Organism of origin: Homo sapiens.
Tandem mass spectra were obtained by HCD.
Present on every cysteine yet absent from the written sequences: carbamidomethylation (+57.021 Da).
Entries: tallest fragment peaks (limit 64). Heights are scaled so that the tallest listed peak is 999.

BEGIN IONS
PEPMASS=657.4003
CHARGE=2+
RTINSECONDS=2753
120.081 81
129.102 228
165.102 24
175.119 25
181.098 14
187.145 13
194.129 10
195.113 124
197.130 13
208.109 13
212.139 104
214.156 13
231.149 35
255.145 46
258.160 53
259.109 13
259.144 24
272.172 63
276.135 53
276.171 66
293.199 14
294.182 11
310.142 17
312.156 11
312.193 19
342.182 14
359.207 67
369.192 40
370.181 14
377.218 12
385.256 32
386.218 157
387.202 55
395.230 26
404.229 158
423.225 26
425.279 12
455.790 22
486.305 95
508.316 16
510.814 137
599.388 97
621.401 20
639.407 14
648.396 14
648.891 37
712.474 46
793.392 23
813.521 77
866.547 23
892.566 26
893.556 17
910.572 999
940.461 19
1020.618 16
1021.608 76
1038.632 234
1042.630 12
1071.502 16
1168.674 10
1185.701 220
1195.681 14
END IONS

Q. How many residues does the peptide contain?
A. 11 amino acid residues.

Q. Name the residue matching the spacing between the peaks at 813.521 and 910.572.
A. Gap 97.051: proline (P), residue mass 97.053.

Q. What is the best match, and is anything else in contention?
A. KFQPTLLTLPR
Confidence: confident
Other contenders: none

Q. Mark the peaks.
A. [(910.572, "y8"), (1038.632, "y9"), (1185.701, "y10"), (404.229, "b3"), (386.218, "b3-H2O"), (510.814, "y9-H2O²⁺"), (599.388, "y5"), (486.305, "y4"), (120.081, "imm F"), (813.521, "y7"), (1021.608, "y9-NH3"), (276.171, "b2"), (272.172, "y2"), (387.202, "b3-NH3"), (258.160, "b2-H2O"), (276.135, "FQ internal"), (712.474, "y6"), (255.145, "y2-NH3"), (648.891, "parent-NH3²⁺"), (385.256, "y3"), (892.566, "y8-H2O"), (175.119, "y1"), (259.144, "b2-NH3"), (455.790, "y8²⁺"), (312.193, "PTL internal"), (1020.618, "y9-H2O"), (648.396, "parent-H2O²⁺"), (639.407, "PTLLTL internal"), (1042.630, "b9"), (425.279, "PTLL internal"), (294.182, "PTL-H2O internal"), (1168.674, "y10-NH3")]

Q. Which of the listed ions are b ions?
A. b2, b3 and b9.

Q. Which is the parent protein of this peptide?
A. Plasma protease C1 inhibitor (SERPING1, P05155), residues 390 to 400.